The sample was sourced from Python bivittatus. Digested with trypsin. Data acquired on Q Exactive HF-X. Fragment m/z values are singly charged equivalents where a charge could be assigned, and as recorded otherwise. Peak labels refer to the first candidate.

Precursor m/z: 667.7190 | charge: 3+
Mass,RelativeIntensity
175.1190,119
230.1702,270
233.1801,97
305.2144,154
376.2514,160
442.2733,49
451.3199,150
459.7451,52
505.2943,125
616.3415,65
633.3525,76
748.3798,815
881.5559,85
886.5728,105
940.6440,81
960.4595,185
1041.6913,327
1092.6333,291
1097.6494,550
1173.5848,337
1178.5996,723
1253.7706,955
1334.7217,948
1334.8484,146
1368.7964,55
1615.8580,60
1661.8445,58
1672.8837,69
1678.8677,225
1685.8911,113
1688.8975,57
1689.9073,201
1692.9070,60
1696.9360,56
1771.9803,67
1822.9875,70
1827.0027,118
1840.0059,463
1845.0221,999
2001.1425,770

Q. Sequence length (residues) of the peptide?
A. Residues: 10.

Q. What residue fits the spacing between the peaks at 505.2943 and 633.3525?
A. A gap of 128.0582 fits glutamine (Q), residue mass 128.0586.

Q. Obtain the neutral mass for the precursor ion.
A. 2000.135 Da, obtained as 3 × (m/z − 1.00728).

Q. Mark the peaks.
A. 451.3199 is y1 +K[TMTpro], 940.6440 is y3 +GK[TMTpro], 1041.6913 is y4 +T, 1253.7706 is y6 +PD, 1368.7964 is y7 +D, 376.2514 is b1 +[TMTpro]-A, 505.2943 is b2 +E, 633.3525 is b3 +Q, 748.3798 is b4 +D, 960.4595 is b6 +PD, 2001.1425 is prec, 305.2144 is tag ion

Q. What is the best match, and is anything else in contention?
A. [TMTpro]-AEQDPDTGK[TMTpro]K[TMTpro]
Chance of being right: 99%

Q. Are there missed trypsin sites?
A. 1 altogether: after K9.

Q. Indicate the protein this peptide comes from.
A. Hepatoma-derived growth factor (HDGF, A0A9F5IPN4), residues 82 to 91.